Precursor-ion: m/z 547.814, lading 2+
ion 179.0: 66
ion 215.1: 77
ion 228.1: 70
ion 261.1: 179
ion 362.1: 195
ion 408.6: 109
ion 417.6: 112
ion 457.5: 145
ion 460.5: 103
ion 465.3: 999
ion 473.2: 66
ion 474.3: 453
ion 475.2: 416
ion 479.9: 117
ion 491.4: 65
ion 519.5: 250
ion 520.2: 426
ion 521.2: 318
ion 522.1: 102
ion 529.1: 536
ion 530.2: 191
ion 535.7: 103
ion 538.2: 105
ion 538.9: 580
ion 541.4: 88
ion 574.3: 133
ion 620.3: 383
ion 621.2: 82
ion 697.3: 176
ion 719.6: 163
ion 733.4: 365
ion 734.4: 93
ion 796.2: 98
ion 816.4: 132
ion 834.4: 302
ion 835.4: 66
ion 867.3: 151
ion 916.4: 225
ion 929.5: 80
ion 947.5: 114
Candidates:
1. GHQVVVLTLE, 99%
Backbone bonds with an ion: 6 of 9
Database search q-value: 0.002
Observed mass: 1093.613 Da
Termini: one end was not made by the enzyme
Matched peaks:
m/z 261.1: y2
m/z 362.1: y3
m/z 474.3: b9²⁺
m/z 519.5: y9²⁺
m/z 538.9: parent-H2O²⁺
m/z 574.3: y5
m/z 620.3: b6
m/z 621.2: b6+i
m/z 733.4: b7
m/z 734.4: b7+i
m/z 816.4: b8-H2O
m/z 834.4: b8
m/z 835.4: b8+i
m/z 929.5: b9-H2O
m/z 947.5: b9

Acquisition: Recorded for this sample: run type: standard; material: synthetic tryptic peptide pool. Instrument and fragmentation method: Orbitrap Fusion ETD, CID. Fragment masses are of low resolution, good to about 0.5 m/z. The peptides are synthetic standards.